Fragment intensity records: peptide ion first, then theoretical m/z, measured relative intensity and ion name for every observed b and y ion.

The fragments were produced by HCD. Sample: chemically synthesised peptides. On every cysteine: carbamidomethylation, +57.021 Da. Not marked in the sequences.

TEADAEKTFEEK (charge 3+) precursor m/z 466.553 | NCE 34
147.1128 : 26 y1
203.1026 : 100 y3 2+
231.0975 : 40 b2
276.1554 : 31 y2
302.1347 : 2 b3
391.2082 : 7 y6 2+
405.1980 : 10 y3
417.1616 : 2 b4
455.7295 : 4 y7 2+
491.2480 : 26 y8 2+
497.2298 : 1 b9 2+
548.7615 : 25 y9 2+
552.2664 : 20 y4
584.2800 : 42 y10 2+
648.8013 : 10 y11 2+
653.3141 : 44 y5
745.3363 : 3 b7
781.4091 : 27 y6
910.4517 : 14 y7
981.4888 : 11 y8
1096.5157 : 7 y9

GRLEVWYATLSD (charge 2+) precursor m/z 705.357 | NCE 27
134.0448 : 16 y1
221.0768 : 100 y2
334.1609 : 28 y3
435.2086 : 16 y4
452.7374 : 31 b7 2+
456.2565 : 10 b4
488.2560 : 26 b8 2+
506.2457 : 10 y5
538.7798 : 29 b9 2+
555.3250 : 29 b5
638.8379 : 22 b11 2+
741.4042 : 56 b6
904.4676 : 54 b7
975.5047 : 69 b8
1076.5524 : 80 b9
1189.6365 : 59 b10

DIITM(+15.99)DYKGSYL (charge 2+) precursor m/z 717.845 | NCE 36
132.1019 : 21 y1
229.1183 : 100 b2
295.1652 : 20 y2
342.2024 : 13 b3
443.2500 : 9 b4
547.2471 : 7 y9 2+
567.3137 : 43 y5
705.3124 : 2 b6
730.3770 : 27 y6
845.4039 : 29 y7
992.4393 : 13 y8
1093.4871 : 16 y9
1140.5242 : 3 b10
1206.5710 : 2 y10

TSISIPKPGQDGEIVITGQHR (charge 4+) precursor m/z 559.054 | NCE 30
175.1190 : 16 y1
189.0870 : 50 b2
200.1067 : 12 y5 3+
249.1326 : 4 y4 2+
299.6564 : 20 y5 2+
302.1711 : 4 b3
312.1779 : 5 y2
356.1985 : 23 y6 2+
389.2031 : 11 b4
405.7327 : 14 y7 2+
440.2365 : 6 y3
462.2747 : 10 y8 2+
497.2579 : 53 y4
502.2871 : 4 b5
502.9268 : 6 y14 3+
526.7960 : 5 y9 2+
545.6251 : 4 y15 3+
555.3067 : 6 y10 2+
577.9761 : 61 y16 3+
591.3117 : 9 b12 2+
598.3056 : 92 y5
612.8202 : 3 y11 2+
615.6708 : 10 y17 3+
644.6815 : 34 y18 3+
655.8329 : 8 b13 2+
682.3761 : 21 y19 3+
705.3602 : 7 y13 2+
711.3868 : 86 y20 3+
711.3896 : 86 y6
753.8866 : 100 y14 2+
810.4581 : 42 y7
866.4604 : 53 y16 2+
923.5421 : 13 y8
966.5185 : 6 y18 2+
1310.6587 : 3 b13

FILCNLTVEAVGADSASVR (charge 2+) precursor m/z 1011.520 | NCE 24
175.1190 : 10 y1
261.1598 : 18 b2
361.2194 : 11 y3
374.2438 : 9 b3
432.2565 : 3 y4
519.2885 : 9 y5
534.2745 : 6 b4
634.3155 : 17 y6
648.3174 : 14 b5
705.3526 : 14 y7
761.4014 : 25 b6
762.3741 : 94 y8
824.9016 : 6 y16 2+
861.4424 : 38 y9
862.4492 : 18 b7
881.4436 : 16 y17 2+
932.4796 : 44 y10
961.5176 : 9 b8
1061.5222 : 100 y11
1090.5602 : 7 b9
1160.5906 : 44 y12
1161.5973 : 22 b10
1260.6656 : 11 b11
1261.6383 : 78 y13
1374.7223 : 20 y14
1488.7653 : 21 y15
1648.7959 : 13 y16
1761.8800 : 6 y17

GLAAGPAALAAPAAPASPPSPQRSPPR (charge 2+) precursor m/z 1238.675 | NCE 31
175.1190 : 31 y1
242.1499 : 13 b3
313.1870 : 15 b4
369.2245 : 100 y3
456.2565 : 38 y4
538.2984 : 25 b7
609.3355 : 57 b8
687.3679 : 18 y13 2+
722.4196 : 40 b9
793.4567 : 52 b10
806.9313 : 57 y16 2+
837.4689 : 13 y7
842.4499 : 38 y17 2+
864.4938 : 68 b11
877.9684 : 12 y18 2+
1054.0740 : 22 y22 2+
1054.5660 : 39 b24 2+
1082.5847 : 44 y23 2+
1103.6207 : 27 b14
1118.1033 : 11 y24 2+
1118.6066 : 89 y10
1205.6385 : 19 y11
1358.7427 : 22 b17
1373.7284 : 33 y13
1612.8555 : 46 y16
1683.8926 : 13 y17

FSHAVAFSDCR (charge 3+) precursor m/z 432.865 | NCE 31
168.0784 : 1 y2 2+
175.1190 : 6 y1
222.1055 : 1 b4 2+
225.5919 : 1 y3 2+
235.1077 : 2 b2
269.1079 : 4 y4 2+
271.6397 : 1 b5 2+
307.1583 : 1 b6 2+
335.1496 : 100 y2
342.6421 : 3 y5 2+
372.1666 : 13 b3
424.2085 : 1 b8 2+
443.2037 : 23 b4
450.1765 : 27 y3
537.2086 : 79 y4
542.2722 : 19 b5
575.2589 : 1 y10 2+
613.3093 : 27 b6
684.2770 : 18 y5
755.3141 : 6 y6
760.3777 : 2 b7
854.3825 : 1 y7
925.4196 : 1 y8

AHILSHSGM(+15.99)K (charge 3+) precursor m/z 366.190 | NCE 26
147.1128 : 18 y1
209.1033 : 100 b2
288.1339 : 10 y5 2+
322.1874 : 23 b3
330.1848 : 5 b6 2+
331.6500 : 23 y6 2+
351.1697 : 11 y3
388.1920 : 18 y7 2+
402.2116 : 4 b8 2+
438.2017 : 39 y4
444.7340 : 22 y8 2+
513.2635 : 4 y9 2+
522.3035 : 5 b5
575.2606 : 11 y5
662.2927 : 26 y6
775.3767 : 14 y7

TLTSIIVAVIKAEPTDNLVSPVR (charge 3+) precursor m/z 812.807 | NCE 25
175.1190 : 3 y1
215.1390 : 52 b2
316.1867 : 16 b3
371.2401 : 5 y3
403.2187 : 9 b4
458.2722 : 19 y4
516.3028 : 18 b5
549.3011 : 39 y10 2+
557.3406 : 21 y5
570.3735 : 1 b11 2+
605.8921 : 2 b12 2+
613.8224 : 2 y11 2+
629.3868 : 10 b6
670.4134 : 5 b13 2+
670.4246 : 5 y6
713.3884 : 18 y13 2+
728.4553 : 5 b7
769.9305 : 20 y14 2+
784.4676 : 7 y7
799.4924 : 6 b8
819.4647 : 28 y15 2+
854.9832 : 48 y16 2+
883.9985 : 2 b17 2+
898.5608 : 5 b9
904.5175 : 69 y17 2+
940.5406 : 4 b18 2+
961.0595 : 100 y18 2+
1000.5422 : 2 y9
1017.6015 : 18 y19 2+
1061.1176 : 31 y20 2+
1097.5950 : 31 y10
1111.6414 : 86 y21 2+
1210.7770 : 2 b12
1226.6376 : 5 y11
1297.6747 : 10 y12
1339.8196 : 9 b13
1425.7697 : 3 y13

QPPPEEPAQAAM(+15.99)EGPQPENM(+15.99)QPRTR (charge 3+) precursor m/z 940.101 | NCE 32
175.1190 : 6 y1
226.1186 : 100 b2
265.1639 : 4 y4 2+
323.1714 : 4 b3
459.7323 : 6 y7 2+
529.3205 : 3 y4
572.7800 : 10 y9 2+
685.3357 : 3 y11 2+
713.8464 : 24 y12 2+
851.8854 : 2 y14 2+
887.4040 : 5 y15 2+
918.4574 : 4 y7
922.9225 : 8 y16 2+
974.4578 : 4 b9
986.9518 : 3 y17 2+
1070.9967 : 26 y19 2+
1135.5181 : 8 y20 2+
1200.0393 : 6 y21 2+
1248.5658 : 17 y22 2+
1297.0922 : 54 y23 2+
1426.6855 : 3 y12

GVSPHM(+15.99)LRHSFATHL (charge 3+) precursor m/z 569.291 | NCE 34
132.1019 : 30 y1
157.0972 : 100 b2
244.1292 : 26 b3
269.1608 : 71 y2
341.1819 : 13 b4
370.2085 : 21 y3
484.7567 : 14 y8 2+
541.2987 : 16 y9 2+
614.8164 : 21 y10 2+
668.8326 : 28 b12 2+
675.3461 : 15 y6
683.3459 : 47 y11 2+
719.3564 : 12 b13 2+
731.8723 : 49 y12 2+
775.3882 : 36 y13 2+
812.4050 : 14 y7